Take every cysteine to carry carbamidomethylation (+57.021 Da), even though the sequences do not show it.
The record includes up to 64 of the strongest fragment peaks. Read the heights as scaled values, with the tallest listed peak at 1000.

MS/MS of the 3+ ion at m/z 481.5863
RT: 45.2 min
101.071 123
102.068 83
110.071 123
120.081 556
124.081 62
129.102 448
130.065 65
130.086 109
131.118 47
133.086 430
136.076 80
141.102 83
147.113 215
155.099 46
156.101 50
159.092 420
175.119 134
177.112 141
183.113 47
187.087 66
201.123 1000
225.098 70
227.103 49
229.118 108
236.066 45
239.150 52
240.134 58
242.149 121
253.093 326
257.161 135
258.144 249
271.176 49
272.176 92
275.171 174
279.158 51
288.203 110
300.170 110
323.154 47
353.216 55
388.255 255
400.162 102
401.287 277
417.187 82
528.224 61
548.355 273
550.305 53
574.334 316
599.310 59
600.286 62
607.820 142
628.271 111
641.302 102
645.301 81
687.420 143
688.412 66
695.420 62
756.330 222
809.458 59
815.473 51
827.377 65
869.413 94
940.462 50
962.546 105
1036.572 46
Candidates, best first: {"DLDHFQLWLQK": "99%"}
PTMs: none
Elemental formula: C68H99N17O18
Explained intensity: 66%
Backbone bonds with an ion: 9 of 10
Source protein: Spectrin beta chain (NEZAVI_LOCUS1496, A0A9P0E8D2)
Taxon: Nezara viridula
Observed mass: 1441.737 Da
Order not fixed by the main ion series: D1-L2
Peak assignments:
101.071 123 [Imm-Q]
102.068 83 [?]
110.071 123 [Imm-H]
120.081 556 [Imm-F]
124.081 62 [?]
129.102 448 [y1-H2O]
130.065 65 [?]
130.086 109 [y1-NH3]
131.118 47 [?]
133.086 430 [?]
136.076 80 [?]
141.102 83 [?]
147.113 215 [y1]
155.099 46 [?]
156.101 50 [?]
159.092 420 [Imm-W]
175.119 134 [?]
177.112 141 [?]
183.113 47 [?]
187.087 66 [?]
201.123 1000 [a2]
225.098 70 [int. DH-CO]
227.103 49 [?]
229.118 108 [b2]
236.066 45 [?]
239.150 52 [?]
240.134 58 [?]
242.149 121 [int. QL]
253.093 326 [int. DH]
257.161 135 [y2-H2O]
258.144 249 [y2-NH3]
271.176 49 [?]
272.176 92 [int. LW-CO]
275.171 174 [y2]
279.158 51 [y4-NH3^2]
288.203 110 [?]
300.170 110 [int. LW]
323.154 47 [?]
353.216 55 [?]
388.255 255 [y3]
400.162 102 [int. DHF]
401.287 277 [?]
417.187 82 [?]
528.224 61 [?]
548.355 273 [?]
550.305 53 [y8^2]
574.334 316 [y4]
599.310 59 [y9-NH3^2]
600.286 62 [?]
607.820 142 [y9^2]
628.271 111 [b5]
641.302 102 [?]
645.301 81 [?]
687.420 143 [y5]
688.412 66 [?]
695.420 62 [?]
756.330 222 [b6]
809.458 59 [?]
815.473 51 [y6]
827.377 65 [?]
869.413 94 [b7]
940.462 50 [?]
962.546 105 [y7]
1036.572 46 [?]

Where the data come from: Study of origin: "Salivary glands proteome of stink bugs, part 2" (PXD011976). Derived from Nezara viridula. Conditions of this sample: material: salivary glands; sex and stage: mature female; extract: soluble protein extract, trypsin digest. Digest: trypsin. The peptides were measured on Q Exactive Plus.